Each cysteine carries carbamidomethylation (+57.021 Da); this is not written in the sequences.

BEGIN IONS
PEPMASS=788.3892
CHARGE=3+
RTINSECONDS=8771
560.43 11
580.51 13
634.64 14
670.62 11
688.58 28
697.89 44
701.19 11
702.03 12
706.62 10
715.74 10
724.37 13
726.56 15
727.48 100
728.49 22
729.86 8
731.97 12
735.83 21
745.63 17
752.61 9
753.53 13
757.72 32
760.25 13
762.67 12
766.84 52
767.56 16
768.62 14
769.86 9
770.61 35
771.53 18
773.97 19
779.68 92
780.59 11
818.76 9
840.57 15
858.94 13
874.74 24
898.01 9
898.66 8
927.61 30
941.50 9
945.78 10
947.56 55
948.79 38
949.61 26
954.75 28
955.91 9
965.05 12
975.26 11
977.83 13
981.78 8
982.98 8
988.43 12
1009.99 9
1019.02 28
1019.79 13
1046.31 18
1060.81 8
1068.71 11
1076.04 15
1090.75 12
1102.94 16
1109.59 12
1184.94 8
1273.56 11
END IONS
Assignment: [Carbamyl]-AVIECEDADNLYSIPLELQK (confidence 80%)
What each peak is: 727.48: y6 | 840.57: y7 | 927.61: y8 | 1090.75: y9 | 752.61: y13++ | 874.74: y15++ | 954.75: y16++ | 1019.02: y17++ | 1273.56: b11 | 988.43: b17++ | 728.49: y6 isotope

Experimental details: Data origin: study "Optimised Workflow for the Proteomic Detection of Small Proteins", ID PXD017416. Species sampled: Bacillus subtilis subsp. subtilis str. 168. Conditions of this sample: strain: 168 trp+; material: cells; extract: Lys-C digest; method: LTQ Orbitrap Elite, CID. Peptides were fragmented with CID. Fragment tolerance: 0.5 m/z.